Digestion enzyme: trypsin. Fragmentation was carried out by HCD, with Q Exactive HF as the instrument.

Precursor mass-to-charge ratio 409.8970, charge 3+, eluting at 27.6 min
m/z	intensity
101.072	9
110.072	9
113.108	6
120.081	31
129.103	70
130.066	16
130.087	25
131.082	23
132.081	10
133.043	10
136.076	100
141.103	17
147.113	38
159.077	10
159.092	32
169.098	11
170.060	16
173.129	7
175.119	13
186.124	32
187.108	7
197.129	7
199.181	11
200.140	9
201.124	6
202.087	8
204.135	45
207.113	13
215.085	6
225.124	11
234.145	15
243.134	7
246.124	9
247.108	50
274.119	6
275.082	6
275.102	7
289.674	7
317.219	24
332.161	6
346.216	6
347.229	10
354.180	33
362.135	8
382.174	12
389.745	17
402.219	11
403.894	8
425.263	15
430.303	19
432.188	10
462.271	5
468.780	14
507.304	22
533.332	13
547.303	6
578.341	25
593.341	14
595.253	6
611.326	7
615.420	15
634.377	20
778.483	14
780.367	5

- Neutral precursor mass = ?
  By the relation M = (m/z − 1.00728) × 3, M is 1226.669 Da.

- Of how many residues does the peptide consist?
  10 residues long.

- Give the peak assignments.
  147.113: y(1), 204.135: y(2), 317.219: y(3), 430.303: y(4), 615.420: y(5), 778.483: y(6), 389.745: y(6) 2+, 425.263: y(7) 2+, 468.780: y(8) 2+, 129.103: y(1)-H2O, 130.087: y(1)-NH3, 186.124: y(2)-H2O, 187.108: y(2)-NH3, 274.119: b(2)-H2O, 275.102: b(2)-NH3, 362.135: b(3)-NH3, 432.188: b(4)-H2O, 595.253: b(5)-H2O, 780.367: b(6)-H2O, 101.072: a(1), 403.894: parent-H2O 3+, 462.271: int YK[Carbamidomethyl]I, 136.076: Y immonium

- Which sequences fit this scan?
  QYSAYK[Carbamidomethyl]ILGK
Match probability: 0.90
Not ruled out: none found

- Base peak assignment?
  Ion Y immonium is the peak at m/z 136.076: the immonium ion of tyrosine.

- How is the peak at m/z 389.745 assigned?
  m/z 389.745 represents y(6) 2+, namely the last 6 residues (YKILGK), charge 2+.

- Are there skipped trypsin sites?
  None present.